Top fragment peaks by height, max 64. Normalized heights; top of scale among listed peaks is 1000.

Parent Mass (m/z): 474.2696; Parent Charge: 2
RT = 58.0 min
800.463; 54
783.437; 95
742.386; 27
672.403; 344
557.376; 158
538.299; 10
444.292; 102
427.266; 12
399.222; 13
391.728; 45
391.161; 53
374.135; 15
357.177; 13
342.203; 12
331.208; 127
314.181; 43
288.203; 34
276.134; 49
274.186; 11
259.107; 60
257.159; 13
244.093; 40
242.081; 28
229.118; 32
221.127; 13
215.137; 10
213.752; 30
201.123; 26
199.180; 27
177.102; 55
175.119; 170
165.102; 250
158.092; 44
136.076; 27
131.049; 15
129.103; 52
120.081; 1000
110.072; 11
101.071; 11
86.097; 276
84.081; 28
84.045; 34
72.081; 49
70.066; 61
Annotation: 120.081 is immonium F, 672.403 is y6, 86.097 is immonium L/I, 175.119 is y1, 557.376 is y5, 331.208 is y3, 444.292 is y4, 783.437 is y7-NH3, 259.107 is b2-NH3, 800.463 is y7, 391.161 is b3, 72.081 is immonium V, 276.134 is b2, 391.728 is y7-H2O++, 158.092 is y1-NH3, 314.181 is y3-NH3, 244.093 is int. QD, 84.045 is immonium Q-NH3, 229.118 is int. DL, 201.123 is int. DL-CO, 374.135 is b3-NH3, 357.177 is int. QDL, 257.159 is y2-NH3, 399.222 is int. DLLG, 427.266 is y4-NH3, 342.203 is int. DLL, 274.186 is y2, 101.071 is immonium Q
Best candidate: FQDLLGVR, near certain
Formula: C43H70N12O12
Calculated mass: 946.5236 Da
Mass error: +1.1 ppm
Backbone bonds with an ion: 7 of 7
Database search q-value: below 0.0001
From protein: Uncharacterized protein (DPMN_102110, A0A9D4LJX8)
Protein positions: 506-513
Organism: Dreissena polymorpha
Neutral mass: 946.525 Da
Stretches of unproven order: none

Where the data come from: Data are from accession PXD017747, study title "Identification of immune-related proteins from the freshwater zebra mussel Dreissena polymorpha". Species: Dreissena polymorpha. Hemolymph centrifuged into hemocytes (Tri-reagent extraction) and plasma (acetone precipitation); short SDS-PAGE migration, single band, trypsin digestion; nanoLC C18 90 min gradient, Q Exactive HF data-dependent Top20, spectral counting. Digestion: trypsin. Which instrument? Q Exactive HF.